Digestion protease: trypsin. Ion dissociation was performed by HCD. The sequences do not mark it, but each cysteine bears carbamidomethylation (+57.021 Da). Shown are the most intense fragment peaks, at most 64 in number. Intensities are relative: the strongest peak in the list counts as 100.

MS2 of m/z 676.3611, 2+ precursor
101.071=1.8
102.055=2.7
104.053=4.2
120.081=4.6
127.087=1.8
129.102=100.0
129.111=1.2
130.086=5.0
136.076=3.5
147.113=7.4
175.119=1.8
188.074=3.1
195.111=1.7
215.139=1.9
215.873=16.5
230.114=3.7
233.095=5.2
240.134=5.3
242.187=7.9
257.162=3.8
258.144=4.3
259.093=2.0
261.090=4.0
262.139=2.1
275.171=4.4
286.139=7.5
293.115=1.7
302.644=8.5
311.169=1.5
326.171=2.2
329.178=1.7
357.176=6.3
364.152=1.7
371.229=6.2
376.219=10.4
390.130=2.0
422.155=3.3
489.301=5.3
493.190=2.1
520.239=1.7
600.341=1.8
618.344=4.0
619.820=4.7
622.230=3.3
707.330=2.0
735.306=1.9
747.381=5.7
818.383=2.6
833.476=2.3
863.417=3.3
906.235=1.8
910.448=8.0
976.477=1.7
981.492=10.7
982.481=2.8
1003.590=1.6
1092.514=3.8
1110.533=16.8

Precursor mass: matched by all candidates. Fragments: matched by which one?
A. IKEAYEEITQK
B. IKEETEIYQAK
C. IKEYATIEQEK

A: IKEAYEEITQK. Matched ions (b and y): 13 for A, 6 for B and 7 for C.

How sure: very strong, 99%
Explained peaks: 101.071 = imm Q, 102.055 = imm E, 129.102 = y1-H2O, 130.086 = y1-NH3, 136.076 = imm Y, 147.113 = y1, 242.187 = b2, 257.162 = y2-H2O, 258.144 = y2-NH3, 275.171 = y2, 364.152 = int(EAY), 371.229 = b3, 376.219 = y3, 422.155 = int(YEE), 489.301 = y4, 493.190 = int(EAYE), 600.341 = y5-H2O, 618.344 = y5, 619.820 = y10^2, 747.381 = y6, 863.417 = b7, 910.448 = y7, 981.492 = y8, 1092.514 = y9-H2O, 1110.533 = y9